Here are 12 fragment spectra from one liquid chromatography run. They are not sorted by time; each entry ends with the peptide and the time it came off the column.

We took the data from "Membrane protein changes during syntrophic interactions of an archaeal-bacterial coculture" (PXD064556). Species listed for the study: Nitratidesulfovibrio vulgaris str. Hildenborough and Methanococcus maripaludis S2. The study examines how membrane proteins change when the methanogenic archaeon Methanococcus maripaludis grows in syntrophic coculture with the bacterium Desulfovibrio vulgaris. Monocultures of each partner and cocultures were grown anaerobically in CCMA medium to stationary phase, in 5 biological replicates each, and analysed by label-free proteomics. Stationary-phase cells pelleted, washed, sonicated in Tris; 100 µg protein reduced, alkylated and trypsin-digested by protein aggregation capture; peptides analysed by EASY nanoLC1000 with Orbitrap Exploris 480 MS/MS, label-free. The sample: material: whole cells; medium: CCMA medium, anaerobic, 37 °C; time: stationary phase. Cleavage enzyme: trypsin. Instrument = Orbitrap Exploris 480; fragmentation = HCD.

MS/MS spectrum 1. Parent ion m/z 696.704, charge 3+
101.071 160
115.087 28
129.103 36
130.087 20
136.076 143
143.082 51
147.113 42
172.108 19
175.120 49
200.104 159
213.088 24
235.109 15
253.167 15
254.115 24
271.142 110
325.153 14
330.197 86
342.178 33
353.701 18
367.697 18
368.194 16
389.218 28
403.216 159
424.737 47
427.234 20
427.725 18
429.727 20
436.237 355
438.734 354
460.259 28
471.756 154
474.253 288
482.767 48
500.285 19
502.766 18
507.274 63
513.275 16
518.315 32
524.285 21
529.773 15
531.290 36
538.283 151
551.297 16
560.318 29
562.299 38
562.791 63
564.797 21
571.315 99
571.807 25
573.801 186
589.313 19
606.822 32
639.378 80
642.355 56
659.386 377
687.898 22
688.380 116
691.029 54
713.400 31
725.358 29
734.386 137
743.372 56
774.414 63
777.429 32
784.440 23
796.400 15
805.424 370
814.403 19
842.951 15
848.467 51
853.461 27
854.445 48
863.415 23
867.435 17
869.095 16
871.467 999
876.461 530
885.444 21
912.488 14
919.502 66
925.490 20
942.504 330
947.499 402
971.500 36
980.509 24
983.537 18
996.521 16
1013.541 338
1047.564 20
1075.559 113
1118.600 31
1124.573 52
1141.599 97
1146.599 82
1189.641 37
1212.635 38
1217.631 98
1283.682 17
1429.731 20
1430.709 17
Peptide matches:
#1 LRTEAYAAAQAAPDVRQEK: 0.99
Ions assigned: imm. Q at 101.071; AA-CO internal at 115.087; y1-H2O at 129.103; y1-NH3 at 130.087; imm. Y at 136.076; AA internal at 143.082; y1 at 147.113; AQ-CO internal at 172.108; AQ internal at 200.104; PD internal at 213.088; AY internal at 235.109; b2-NH3 at 253.167; AAQ internal at 271.142; y5^2+ at 330.197; AAAQ internal at 342.178; b6^2+ at 367.697; QAAP internal at 368.194; b7^2+ at 403.216; y7-H2O^2+ at 427.234; y7-NH3^2+ at 427.725; b8-H2O^2+ at 429.727; y7^2+ at 436.237; b8^2+ at 438.734; y8^2+ at 471.756; b9^2+ at 474.253; b4 at 500.285; y9^2+ at 507.274; b10-NH3^2+ at 529.773; b10^2+ at 538.283; y4 at 560.318; y10-H2O^2+ at 562.299; y10-NH3^2+ at 562.791; b11-H2O^2+ at 564.797; b11^2+ at 573.801; y11^2+ at 606.822; y5-NH3 at 642.355; y5 at 659.386; precursor-NH3^3+ at 691.029; PDVRQE internal at 725.358; b6 at 734.386; y6 at 774.414; a7 at 777.429; b7 at 805.424; b16^2+ at 842.951; a8 at 848.467; y7-H2O at 853.461; y7-NH3 at 854.445; y7 at 871.467; b8 at 876.461; a9 at 919.502; y8 at 942.504; b9 at 947.499; b18^2+ at 971.500; y9-NH3 at 996.521; y9 at 1013.541; a10 at 1047.564; b10 at 1075.559; a11 at 1118.600; y10-NH3 at 1124.573; y10 at 1141.599; b11 at 1146.599; a12 at 1189.641; y11 at 1212.635; b12 at 1217.631; y12 at 1283.682
Retention time: 14.4 min

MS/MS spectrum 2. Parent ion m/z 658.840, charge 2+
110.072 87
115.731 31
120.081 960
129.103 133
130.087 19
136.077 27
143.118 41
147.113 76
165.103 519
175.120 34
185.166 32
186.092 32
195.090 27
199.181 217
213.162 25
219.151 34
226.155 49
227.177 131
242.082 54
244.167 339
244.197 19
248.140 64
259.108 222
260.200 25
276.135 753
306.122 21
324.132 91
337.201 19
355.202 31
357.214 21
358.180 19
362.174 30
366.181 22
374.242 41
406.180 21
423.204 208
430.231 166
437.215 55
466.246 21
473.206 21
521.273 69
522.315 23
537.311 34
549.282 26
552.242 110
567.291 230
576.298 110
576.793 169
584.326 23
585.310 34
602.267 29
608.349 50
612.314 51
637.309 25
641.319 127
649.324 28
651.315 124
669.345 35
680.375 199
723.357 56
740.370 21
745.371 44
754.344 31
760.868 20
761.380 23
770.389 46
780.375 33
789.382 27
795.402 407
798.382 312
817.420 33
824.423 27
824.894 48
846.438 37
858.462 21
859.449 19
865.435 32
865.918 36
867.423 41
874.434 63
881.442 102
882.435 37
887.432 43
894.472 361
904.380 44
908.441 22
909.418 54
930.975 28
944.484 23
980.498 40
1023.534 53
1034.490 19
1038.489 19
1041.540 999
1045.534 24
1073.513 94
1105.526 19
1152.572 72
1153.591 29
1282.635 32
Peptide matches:
#1 FQFVDIHGEPK: 0.99
Ions assigned: imm. H at 110.072; imm. F at 120.081; y1-H2O at 129.103; y1-NH3 at 130.087; y1 at 147.113; HG internal at 195.090; y2-H2O at 226.155; y2 at 244.167; a2 at 248.140; b2-NH3 at 259.108; b2 at 276.135; HGE-H2O internal at 306.122; HGE internal at 324.132; y3-H2O at 355.202; FVD internal at 362.174; DIH internal at 366.181; b3-NH3 at 406.180; b3 at 423.204; y4 at 430.231; IHGE internal at 437.215; y9^2+ at 521.273; y5-H2O at 549.282; y5 at 567.291; y10-H2O^2+ at 576.298; y10-NH3^2+ at 576.793; y6 at 680.375; y7 at 795.402; y8 at 894.472; y9-H2O at 1023.534; y9 at 1041.540; b9 at 1073.513; y10-NH3 at 1152.572
Retention time: 25.3 min

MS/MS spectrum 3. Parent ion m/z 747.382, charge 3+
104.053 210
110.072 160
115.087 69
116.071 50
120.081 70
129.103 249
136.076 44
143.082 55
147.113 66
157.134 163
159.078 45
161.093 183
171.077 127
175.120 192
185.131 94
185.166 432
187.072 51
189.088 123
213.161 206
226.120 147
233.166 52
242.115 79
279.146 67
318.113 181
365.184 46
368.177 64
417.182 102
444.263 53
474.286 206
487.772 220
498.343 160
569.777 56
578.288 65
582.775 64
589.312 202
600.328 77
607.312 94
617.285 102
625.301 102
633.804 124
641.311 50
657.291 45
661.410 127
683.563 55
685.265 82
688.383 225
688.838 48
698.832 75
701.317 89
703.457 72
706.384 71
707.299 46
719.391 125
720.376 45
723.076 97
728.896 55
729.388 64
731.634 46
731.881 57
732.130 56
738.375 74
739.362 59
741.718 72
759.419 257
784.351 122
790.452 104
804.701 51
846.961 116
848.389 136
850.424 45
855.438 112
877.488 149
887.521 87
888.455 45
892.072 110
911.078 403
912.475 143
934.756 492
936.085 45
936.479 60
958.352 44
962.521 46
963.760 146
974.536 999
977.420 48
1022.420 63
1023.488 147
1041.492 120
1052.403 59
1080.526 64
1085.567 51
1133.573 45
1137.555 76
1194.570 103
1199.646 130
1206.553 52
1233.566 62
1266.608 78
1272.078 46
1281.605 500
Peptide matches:
#1 ADMVMHVKEPQPSEYPLIR: 0.99
Ions assigned: imm. M at 104.053; imm. H at 110.072; imm. Y at 136.076; a2 at 159.078; y1 at 175.120; b2 at 187.072; b3 at 318.113; VMH internal at 368.177; b4 at 417.182; y8^2+ at 487.772; y4 at 498.343; b10^2+ at 569.777; y10^2+ at 600.328; b11^2+ at 633.804; y5 at 661.410; y12^2+ at 728.896; b7 at 784.351; y6 at 790.452; y14^2+ at 846.961; y7 at 877.488; y15^2+ at 912.475; y8 at 974.536; b9-H2O at 1023.488; b9 at 1041.492; y9-NH3 at 1085.567; y10 at 1199.646; b11 at 1266.608
Apparently also in the isolation window: IVSGGGSTEVELSMK, 2+, precursor 747.38. Ions: y1 at 147.113; b2 at 213.161; y5 at 607.312; y6 at 706.384; y8 at 936.479; y10 at 1080.526; y11 at 1137.555; y12 at 1194.570; y13 at 1281.605
Retention time: 26.2 min

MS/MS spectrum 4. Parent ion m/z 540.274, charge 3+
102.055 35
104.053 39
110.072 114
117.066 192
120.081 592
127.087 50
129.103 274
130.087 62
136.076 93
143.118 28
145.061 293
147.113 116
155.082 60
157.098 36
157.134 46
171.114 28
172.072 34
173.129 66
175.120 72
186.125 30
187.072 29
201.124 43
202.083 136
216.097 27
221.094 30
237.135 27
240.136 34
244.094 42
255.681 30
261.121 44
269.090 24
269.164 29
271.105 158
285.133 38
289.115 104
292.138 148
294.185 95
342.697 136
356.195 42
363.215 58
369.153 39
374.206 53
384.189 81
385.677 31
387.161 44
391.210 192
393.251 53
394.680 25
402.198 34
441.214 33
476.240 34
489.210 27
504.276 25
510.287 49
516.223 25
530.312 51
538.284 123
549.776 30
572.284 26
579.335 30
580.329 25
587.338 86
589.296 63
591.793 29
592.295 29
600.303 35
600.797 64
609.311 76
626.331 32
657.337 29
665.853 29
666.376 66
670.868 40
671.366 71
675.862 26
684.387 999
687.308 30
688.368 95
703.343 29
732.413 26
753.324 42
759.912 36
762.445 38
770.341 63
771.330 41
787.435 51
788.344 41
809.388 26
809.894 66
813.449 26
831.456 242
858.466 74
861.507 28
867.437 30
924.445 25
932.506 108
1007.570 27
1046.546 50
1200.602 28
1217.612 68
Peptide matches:
#1 SGGSIGNNTFPGHVFK: 0.99
Ions assigned: imm. H at 110.072; a2 at 117.066; imm. F at 120.081; PG-CO internal at 127.087; y1-H2O at 129.103; y1-NH3 at 130.087; IG-CO internal at 143.118; b2 at 145.061; y1 at 147.113; PG internal at 155.082; IG internal at 171.114; GN internal at 172.072; SI-CO internal at 173.129; SI internal at 201.124; b3 at 202.083; NT internal at 216.097; HV internal at 237.135; a4 at 261.121; b4-H2O at 271.105; b4 at 289.115; y2 at 294.185; y6^2+ at 342.697; a5 at 374.206; b5-H2O at 384.189; GNNT internal at 387.161; PGHV internal at 391.210; y3 at 393.251; b5 at 402.198; b6-H2O at 441.214; y4 at 530.312; PGHVF internal at 538.284; y10-NH3^2+ at 572.284; y5 at 587.338; y11-H2O^2+ at 600.303; y11-NH3^2+ at 600.797; y11^2+ at 609.311; y12-NH3^2+ at 657.337; y12^2+ at 665.853; y6 at 684.387; b8 at 687.308; b9-H2O at 770.341; b9-NH3 at 771.330; y7 at 831.456; y8 at 932.506; y9 at 1046.546; y11 at 1217.612
Retention time: 23.2 min

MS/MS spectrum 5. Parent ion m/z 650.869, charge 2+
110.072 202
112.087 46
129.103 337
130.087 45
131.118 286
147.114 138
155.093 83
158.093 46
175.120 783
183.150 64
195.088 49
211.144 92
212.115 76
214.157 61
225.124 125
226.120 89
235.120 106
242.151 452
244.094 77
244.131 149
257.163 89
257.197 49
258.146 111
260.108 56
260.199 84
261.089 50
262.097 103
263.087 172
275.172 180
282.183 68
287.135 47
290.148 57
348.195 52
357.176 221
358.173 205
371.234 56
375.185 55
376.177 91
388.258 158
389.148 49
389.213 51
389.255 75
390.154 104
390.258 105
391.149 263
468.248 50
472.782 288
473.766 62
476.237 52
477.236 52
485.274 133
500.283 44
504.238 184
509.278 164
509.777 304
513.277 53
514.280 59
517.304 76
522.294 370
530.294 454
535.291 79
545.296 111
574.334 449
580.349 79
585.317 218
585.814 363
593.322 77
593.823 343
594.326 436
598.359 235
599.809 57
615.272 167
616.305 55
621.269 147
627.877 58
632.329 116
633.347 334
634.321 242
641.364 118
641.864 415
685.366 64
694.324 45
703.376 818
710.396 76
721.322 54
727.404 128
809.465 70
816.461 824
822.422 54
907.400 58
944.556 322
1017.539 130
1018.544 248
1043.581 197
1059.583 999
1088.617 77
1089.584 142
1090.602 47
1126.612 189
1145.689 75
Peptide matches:
#1 LQDKIEGKVDR: 0.99
Ions assigned: imm. R-NH3 at 112.087; y1-NH3 at 158.093; y1 at 175.120; a2 at 214.157; b2-NH3 at 225.124; b2 at 242.151; QD internal at 244.094; DK internal at 244.131; y2 at 290.148; b3 at 357.176; y3 at 389.213; b4-NH3 at 468.248; y8^2+ at 472.782; b4 at 485.274; y4-NH3 at 500.283; y9^2+ at 530.294; y5 at 574.334; b5-H2O at 580.349; y10-H2O^2+ at 585.317; y10-NH3^2+ at 585.814; y10^2+ at 594.326; b5 at 598.359; precursor-H2O^2+ at 641.864; y6-H2O at 685.366; y6 at 703.376; b6 at 727.404; y7 at 816.461; y8 at 944.556; y9 at 1059.583; b10 at 1126.612
Retention time: 9.1 min

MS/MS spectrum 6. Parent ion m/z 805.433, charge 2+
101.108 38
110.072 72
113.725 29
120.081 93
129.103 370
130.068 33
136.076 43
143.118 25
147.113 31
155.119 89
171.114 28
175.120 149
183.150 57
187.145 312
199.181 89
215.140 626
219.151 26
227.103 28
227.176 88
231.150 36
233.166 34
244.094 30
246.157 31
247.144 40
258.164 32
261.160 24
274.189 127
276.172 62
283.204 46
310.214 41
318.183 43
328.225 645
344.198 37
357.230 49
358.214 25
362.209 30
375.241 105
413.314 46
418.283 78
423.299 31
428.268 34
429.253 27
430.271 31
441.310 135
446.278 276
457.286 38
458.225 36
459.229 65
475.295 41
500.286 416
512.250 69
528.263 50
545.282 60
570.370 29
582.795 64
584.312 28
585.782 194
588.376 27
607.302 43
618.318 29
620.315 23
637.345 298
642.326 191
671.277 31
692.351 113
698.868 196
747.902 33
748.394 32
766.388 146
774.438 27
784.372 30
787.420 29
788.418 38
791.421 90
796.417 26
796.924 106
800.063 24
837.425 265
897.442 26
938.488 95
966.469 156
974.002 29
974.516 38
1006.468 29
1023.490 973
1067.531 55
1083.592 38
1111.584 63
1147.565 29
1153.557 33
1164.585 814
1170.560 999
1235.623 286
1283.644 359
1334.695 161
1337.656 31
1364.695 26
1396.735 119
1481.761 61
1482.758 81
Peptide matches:
#1 KFVAPEFVFGNGAAR: 0.99
Ions assigned: a1 at 101.108; imm. F at 120.081; y1 at 175.120; y2 at 246.157; b2-H2O at 258.164; b2 at 276.172; FVA internal at 318.183; b3-H2O at 357.230; b3-NH3 at 358.214; b3 at 375.241; a4 at 418.283; b4-H2O at 428.268; b4-NH3 at 429.253; b4 at 446.278; y6 at 545.282; y11^2+ at 582.795; y12^2+ at 618.318; PEFVF internal at 620.315; y7 at 692.351; y8 at 791.421; precursor-NH3^2+ at 796.924; y9 at 938.488; y10 at 1067.531; y11-NH3 at 1147.565; y11 at 1164.585; y12 at 1235.623; y13 at 1334.695; b13 at 1364.695; y14 at 1481.761; y14 isotope at 1482.758
Retention time: 30.2 min

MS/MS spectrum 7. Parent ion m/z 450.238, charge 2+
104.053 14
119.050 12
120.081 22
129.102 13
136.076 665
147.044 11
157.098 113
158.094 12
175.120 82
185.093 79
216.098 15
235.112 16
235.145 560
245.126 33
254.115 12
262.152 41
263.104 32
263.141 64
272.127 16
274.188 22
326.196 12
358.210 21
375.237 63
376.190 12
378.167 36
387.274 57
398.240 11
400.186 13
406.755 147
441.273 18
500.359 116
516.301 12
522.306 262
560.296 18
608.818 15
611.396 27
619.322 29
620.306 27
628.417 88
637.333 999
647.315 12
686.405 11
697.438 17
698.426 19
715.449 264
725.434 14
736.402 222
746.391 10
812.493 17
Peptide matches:
#1 YVDFLSR: 0.99
Ions assigned: imm. F at 120.081; imm. Y at 136.076; y1-NH3 at 158.094; y1 at 175.120; a2 at 235.145; y2 at 262.152; DF internal at 263.104; b2 at 263.141; y3-NH3 at 358.210; y3 at 375.237; DFL internal at 376.190; b3 at 378.167; y4 at 522.306; y5-H2O at 619.322; b5-H2O at 620.306; y5 at 637.333; y6 at 736.402
Retention time: 27.7 min

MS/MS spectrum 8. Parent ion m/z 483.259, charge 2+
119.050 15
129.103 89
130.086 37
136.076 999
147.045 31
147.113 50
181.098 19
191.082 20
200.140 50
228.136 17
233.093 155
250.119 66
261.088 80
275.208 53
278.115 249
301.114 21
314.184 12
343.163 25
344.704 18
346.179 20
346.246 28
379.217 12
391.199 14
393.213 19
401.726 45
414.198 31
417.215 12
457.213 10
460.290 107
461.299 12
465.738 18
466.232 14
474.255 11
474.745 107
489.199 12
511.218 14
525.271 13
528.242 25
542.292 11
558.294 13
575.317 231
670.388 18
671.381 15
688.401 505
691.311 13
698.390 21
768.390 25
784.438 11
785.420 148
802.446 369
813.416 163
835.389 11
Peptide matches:
#1 YNLDNAKK: 0.99
Ions assigned: y1-H2O at 129.103; y1-NH3 at 130.086; imm. Y at 136.076; y1 at 147.113; AK internal at 200.140; NL internal at 228.136; a2 at 250.119; b2-NH3 at 261.088; y2 at 275.208; b2 at 278.115; DNA internal at 301.114; NAK internal at 314.184; NLD internal at 343.163; y6^2+ at 344.704; y3 at 346.246; b3 at 391.199; y7-NH3^2+ at 393.213; y7^2+ at 401.726; LDNA internal at 414.198; y4 at 460.290; precursor-H2O^2+ at 474.255; precursor-NH3^2+ at 474.745; b4-NH3 at 489.199; y5-NH3 at 558.294; y5 at 575.317; y6-H2O at 670.388; y6-NH3 at 671.381; y6 at 688.401; b6 at 691.311; y7-H2O at 784.438; y7-NH3 at 785.420; y7 at 802.446
Retention time: 8.9 min

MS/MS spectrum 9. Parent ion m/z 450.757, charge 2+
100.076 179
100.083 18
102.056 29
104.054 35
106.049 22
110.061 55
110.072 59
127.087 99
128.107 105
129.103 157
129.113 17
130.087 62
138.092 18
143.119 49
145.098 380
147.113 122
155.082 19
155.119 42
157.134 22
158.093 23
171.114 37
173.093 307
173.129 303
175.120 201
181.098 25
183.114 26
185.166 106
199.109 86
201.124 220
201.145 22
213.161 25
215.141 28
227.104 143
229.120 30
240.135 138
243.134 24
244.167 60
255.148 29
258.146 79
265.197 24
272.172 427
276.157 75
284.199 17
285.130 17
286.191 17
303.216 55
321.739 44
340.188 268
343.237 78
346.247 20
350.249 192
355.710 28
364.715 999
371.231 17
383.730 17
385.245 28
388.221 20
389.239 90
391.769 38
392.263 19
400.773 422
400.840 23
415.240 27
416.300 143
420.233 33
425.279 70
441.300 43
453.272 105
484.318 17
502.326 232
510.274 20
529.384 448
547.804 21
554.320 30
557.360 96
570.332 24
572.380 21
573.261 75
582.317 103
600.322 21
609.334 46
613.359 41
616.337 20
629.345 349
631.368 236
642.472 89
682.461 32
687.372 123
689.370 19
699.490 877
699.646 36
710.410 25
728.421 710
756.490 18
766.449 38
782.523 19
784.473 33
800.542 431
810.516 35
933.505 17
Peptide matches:
#1 ATPELIEK: 0.99
Ions assigned: imm. E at 102.056; y1-H2O at 129.103; y1-NH3 at 130.087; a2 at 145.098; y1 at 147.113; b2-H2O at 155.082; b2 at 173.093; y2-H2O at 258.146; y2 at 276.157; PEL internal at 340.188; y6-H2O^2+ at 355.710; y6^2+ at 364.715; y3-H2O at 371.231; y3 at 389.239; y7^2+ at 415.240; PELI internal at 453.272; y4-H2O at 484.318; y4 at 502.326; PELIE internal at 582.317; y5-H2O at 613.359; y5 at 631.368; y6-H2O at 710.410; y6 at 728.421
Retention time: 15.4 min

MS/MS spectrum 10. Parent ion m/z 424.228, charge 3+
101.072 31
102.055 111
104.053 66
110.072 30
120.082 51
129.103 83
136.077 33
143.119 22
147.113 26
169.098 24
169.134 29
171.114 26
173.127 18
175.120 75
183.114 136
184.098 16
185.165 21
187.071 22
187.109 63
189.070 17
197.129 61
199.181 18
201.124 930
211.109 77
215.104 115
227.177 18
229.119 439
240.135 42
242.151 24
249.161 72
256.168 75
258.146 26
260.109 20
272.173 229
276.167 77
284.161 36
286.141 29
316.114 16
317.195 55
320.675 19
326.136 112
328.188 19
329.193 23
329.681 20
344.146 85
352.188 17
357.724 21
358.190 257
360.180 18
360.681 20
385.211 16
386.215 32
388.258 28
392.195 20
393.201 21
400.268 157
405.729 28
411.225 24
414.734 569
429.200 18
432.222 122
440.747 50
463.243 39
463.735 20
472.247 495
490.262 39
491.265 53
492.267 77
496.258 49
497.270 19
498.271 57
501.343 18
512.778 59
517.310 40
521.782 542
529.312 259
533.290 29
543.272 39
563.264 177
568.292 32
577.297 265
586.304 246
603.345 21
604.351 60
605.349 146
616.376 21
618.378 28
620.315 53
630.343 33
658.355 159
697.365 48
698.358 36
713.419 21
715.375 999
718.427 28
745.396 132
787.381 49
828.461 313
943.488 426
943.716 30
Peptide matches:
#1 VEVDLGEEKPR: 0.99
Ions assigned: imm. E at 102.055; LG-CO internal at 143.119; LG internal at 171.114; y1 at 175.120; GE internal at 187.071; VD-CO internal at 187.109; a2 at 201.124; b2-H2O at 211.109; VD internal at 215.104; b2 at 229.119; EK-H2O internal at 240.135; EK internal at 258.146; y2 at 272.173; DLG internal at 286.141; GEE internal at 316.114; y5-H2O^2+ at 320.675; EVD-H2O internal at 326.136; b3 at 328.188; y5^2+ at 329.681; EVD internal at 344.146; y6^2+ at 358.190; VDLG internal at 385.211; y3 at 400.268; y7-H2O^2+ at 405.729; y7^2+ at 414.734; LGEE internal at 429.200; y8-H2O^2+ at 463.243; y8-NH3^2+ at 463.735; y8^2+ at 472.247; y9-H2O^2+ at 512.778; y9^2+ at 521.782; y4 at 529.312; y10-H2O^2+ at 577.297; y10^2+ at 586.304; y5 at 658.355; y6-H2O at 697.365; y6 at 715.375; y7 at 828.461; y8 at 943.488
Retention time: 15.1 min

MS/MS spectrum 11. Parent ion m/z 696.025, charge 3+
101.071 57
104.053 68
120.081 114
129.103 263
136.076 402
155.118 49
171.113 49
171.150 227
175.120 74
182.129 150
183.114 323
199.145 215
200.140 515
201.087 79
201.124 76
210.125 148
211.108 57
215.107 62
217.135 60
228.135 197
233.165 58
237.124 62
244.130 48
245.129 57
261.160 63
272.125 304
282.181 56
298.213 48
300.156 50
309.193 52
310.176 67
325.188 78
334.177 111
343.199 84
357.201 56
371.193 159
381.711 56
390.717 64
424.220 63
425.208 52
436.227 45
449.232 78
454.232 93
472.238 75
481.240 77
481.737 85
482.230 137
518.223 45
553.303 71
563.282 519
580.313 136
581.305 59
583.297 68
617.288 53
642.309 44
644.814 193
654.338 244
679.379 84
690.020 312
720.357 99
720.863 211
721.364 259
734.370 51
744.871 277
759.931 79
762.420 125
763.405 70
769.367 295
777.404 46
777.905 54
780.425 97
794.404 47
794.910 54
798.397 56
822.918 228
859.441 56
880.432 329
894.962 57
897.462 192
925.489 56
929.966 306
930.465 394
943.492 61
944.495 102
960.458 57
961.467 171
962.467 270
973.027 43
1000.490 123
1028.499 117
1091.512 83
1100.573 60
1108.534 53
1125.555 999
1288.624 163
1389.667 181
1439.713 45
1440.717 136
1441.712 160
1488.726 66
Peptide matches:
#1 QVVDGVVTYPMKDAFNFR: 0.99
Ions assigned: a1 at 101.071; imm. M at 104.053; imm. F at 120.081; imm. Y at 136.076; VV-CO internal at 171.150; y1 at 175.120; VT-H2O internal at 183.114; VV internal at 199.145; a2 at 200.140; VT internal at 201.124; b2-H2O at 210.125; b2-NH3 at 211.108; b2 at 228.135; KD internal at 244.130; VDG internal at 272.125; b3-H2O at 309.193; b3-NH3 at 310.176; VVDG internal at 371.193; b4-H2O at 424.220; b4-NH3 at 425.208; y7^2+ at 449.232; b5-H2O at 481.240; b5-NH3 at 482.230; y9^2+ at 563.282; b6-H2O at 580.313; y4 at 583.297; y10^2+ at 644.814; y5 at 654.338; b7-H2O at 679.379; precursor-H2O^3+ at 690.020; y12^2+ at 744.871; y6 at 769.367; b8-H2O at 780.425; y13^2+ at 794.404; y13^2+ isotope at 794.910; y14^2+ at 822.918; y15^2+ at 880.432; y7 at 897.462; y16^2+ at 929.966; y16^2+ isotope at 930.465; b9-H2O at 943.492; y8 at 1028.499; y9-NH3 at 1108.534; y9 at 1125.555; y10 at 1288.624; y11 at 1389.667; y12 at 1488.726
Retention time: 33.3 min

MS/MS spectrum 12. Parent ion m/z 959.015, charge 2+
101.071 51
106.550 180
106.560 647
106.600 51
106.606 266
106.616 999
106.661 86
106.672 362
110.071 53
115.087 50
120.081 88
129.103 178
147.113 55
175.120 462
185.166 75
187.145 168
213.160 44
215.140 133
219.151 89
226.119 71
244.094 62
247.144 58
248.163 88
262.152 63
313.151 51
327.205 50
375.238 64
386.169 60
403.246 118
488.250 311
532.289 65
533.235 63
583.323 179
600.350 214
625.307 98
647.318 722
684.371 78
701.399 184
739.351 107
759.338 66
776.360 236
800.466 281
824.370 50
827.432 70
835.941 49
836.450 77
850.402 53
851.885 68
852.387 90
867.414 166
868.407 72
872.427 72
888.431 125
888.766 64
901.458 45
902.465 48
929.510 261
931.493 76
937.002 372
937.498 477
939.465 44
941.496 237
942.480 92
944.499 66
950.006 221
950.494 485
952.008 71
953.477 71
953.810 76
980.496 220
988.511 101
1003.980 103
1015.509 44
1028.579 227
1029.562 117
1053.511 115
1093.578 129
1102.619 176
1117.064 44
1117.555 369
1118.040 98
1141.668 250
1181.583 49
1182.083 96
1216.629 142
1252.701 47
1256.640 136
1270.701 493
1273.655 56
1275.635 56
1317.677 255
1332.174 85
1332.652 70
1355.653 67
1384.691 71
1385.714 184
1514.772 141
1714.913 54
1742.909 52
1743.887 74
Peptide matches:
#1 FVREDELVEVTPQSIR: 0.99
Ions assigned: imm. Q at 101.071; imm. F at 120.081; y1 at 175.120; LV-CO internal at 185.166; LV internal at 213.160; a2 at 219.151; PQ internal at 226.119; b2 at 247.144; PQS internal at 313.151; y3 at 375.238; b3 at 403.246; b4 at 532.289; y5-NH3 at 583.323; y5 at 600.350; b5 at 647.318; y6-NH3 at 684.371; y6 at 701.399; b6-NH3 at 759.338; b6 at 776.360; y7 at 800.466; y14-NH3^2+ at 827.432; y14^2+ at 835.941; b7-NH3 at 872.427; y8 at 929.510; precursor-H2O^2+ at 950.006; precursor-NH3^2+ at 950.494; b8 at 988.511; y9 at 1028.579; b9 at 1117.555; y10 at 1141.668; b10 at 1216.629; y11-H2O at 1252.701; y11 at 1270.701; b11 at 1317.677; y12 at 1385.714; y13 at 1514.772; a15 at 1714.913; b15 at 1742.909
Retention time: 27.2 min